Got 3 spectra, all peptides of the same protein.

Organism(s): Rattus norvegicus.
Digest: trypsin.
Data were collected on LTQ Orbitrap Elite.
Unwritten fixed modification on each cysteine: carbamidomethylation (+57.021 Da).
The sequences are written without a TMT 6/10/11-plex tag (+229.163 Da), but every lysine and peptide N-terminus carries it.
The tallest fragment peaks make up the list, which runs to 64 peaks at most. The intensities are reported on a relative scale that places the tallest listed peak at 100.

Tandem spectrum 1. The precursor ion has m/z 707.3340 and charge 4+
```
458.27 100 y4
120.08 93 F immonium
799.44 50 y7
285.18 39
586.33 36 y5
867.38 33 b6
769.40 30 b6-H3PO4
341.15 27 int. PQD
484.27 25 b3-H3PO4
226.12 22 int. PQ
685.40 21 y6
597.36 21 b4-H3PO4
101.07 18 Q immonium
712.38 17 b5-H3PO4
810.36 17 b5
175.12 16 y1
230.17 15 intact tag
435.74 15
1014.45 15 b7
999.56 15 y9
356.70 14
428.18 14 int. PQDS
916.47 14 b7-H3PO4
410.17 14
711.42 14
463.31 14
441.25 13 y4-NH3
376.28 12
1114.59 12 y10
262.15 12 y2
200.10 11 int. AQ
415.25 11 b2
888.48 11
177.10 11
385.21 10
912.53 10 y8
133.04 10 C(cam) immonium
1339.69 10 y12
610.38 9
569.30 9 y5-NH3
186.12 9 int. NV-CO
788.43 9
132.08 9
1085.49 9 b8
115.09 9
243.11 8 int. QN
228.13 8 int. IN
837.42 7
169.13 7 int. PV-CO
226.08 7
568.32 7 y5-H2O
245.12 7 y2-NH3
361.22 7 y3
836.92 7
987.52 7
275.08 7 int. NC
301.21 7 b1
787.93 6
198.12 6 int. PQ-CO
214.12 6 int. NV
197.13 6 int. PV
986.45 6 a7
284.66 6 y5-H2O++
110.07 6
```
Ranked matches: {"ANS(+79.97)LDGFAQNCPQDSINVQPVSR": 0.99}

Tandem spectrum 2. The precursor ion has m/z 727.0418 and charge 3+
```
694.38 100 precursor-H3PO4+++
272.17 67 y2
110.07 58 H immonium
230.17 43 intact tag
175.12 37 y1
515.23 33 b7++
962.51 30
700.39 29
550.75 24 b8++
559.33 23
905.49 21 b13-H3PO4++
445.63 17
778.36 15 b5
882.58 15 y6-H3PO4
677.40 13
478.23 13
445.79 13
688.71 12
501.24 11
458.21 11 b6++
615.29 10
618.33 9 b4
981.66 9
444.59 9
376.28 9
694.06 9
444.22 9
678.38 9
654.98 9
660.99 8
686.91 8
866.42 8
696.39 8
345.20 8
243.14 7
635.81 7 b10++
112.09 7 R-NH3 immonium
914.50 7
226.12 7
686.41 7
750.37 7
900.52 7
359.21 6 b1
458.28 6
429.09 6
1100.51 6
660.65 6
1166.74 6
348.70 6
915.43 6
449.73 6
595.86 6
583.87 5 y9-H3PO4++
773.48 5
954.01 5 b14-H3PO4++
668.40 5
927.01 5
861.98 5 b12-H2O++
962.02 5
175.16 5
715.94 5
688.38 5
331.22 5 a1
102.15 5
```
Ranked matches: {"ETSACHNAVALKS(+79.97)PR": 0.99}

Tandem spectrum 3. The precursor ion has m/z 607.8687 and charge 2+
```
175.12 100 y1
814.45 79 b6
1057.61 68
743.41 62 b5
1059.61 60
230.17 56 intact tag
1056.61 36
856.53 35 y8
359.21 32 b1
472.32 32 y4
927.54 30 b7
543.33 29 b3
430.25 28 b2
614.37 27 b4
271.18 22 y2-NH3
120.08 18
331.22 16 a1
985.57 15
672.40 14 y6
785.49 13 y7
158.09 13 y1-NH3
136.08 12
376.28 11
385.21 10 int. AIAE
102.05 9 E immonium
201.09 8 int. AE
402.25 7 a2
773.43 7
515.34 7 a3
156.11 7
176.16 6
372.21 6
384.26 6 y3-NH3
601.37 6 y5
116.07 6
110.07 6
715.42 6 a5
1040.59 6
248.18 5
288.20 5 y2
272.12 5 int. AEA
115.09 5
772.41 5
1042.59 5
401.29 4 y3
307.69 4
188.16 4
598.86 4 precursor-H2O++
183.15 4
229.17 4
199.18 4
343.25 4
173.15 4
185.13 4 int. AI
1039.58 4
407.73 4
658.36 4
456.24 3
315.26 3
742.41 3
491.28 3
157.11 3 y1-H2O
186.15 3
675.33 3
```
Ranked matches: {"EAIAEALLR": 0.99}

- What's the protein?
  A-kinase anchor protein SPHKAP (Sphkap, P0C6C0).